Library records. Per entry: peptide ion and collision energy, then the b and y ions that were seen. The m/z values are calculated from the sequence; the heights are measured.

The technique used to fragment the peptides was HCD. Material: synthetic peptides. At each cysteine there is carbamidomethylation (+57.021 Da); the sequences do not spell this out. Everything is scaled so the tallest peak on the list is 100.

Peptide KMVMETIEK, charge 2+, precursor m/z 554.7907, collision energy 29
1) 147.113;23 y1
2) 260.143;11 b2
3) 276.155;19 y2
4) 359.211;10 b3
5) 389.239;8 y3
6) 425.223;1 y7^2+
7) 490.287;15 y4
8) 619.330;14 y5
9) 720.342;11 b6
10) 750.370;47 y6
11) 833.426;14 b7
12) 849.439;100 y7
13) 962.469;13 b8
14) 980.479;93 y8

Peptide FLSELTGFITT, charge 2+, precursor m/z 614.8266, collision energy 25
1) 120.066;52 y1
2) 221.113;100 y2
3) 261.160;37 b2
4) 334.197;12 y3
5) 348.192;12 b3
6) 748.388;20 b7
7) 895.456;53 b8
8) 1008.540;31 b9

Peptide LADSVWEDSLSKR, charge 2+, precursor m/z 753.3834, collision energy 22
1) 175.119;13 y1
2) 185.128;10 b2
3) 300.155;9 b3
4) 303.214;7 y2
5) 387.187;15 b4
6) 390.246;12 y3
7) 486.256;25 b5
8) 510.759;7 y8^2+
9) 590.362;30 y5
10) 603.809;55 y10^2+
11) 661.323;52 y11^2+
12) 672.335;13 b6
13) 696.841;17 y12^2+
14) 705.389;20 y6
15) 801.378;10 b7
16) 834.432;33 y7
17) 916.405;18 b8
18) 1020.511;100 y8
19) 1119.579;11 y9
20) 1206.611;5 y10
21) 1321.638;5 y11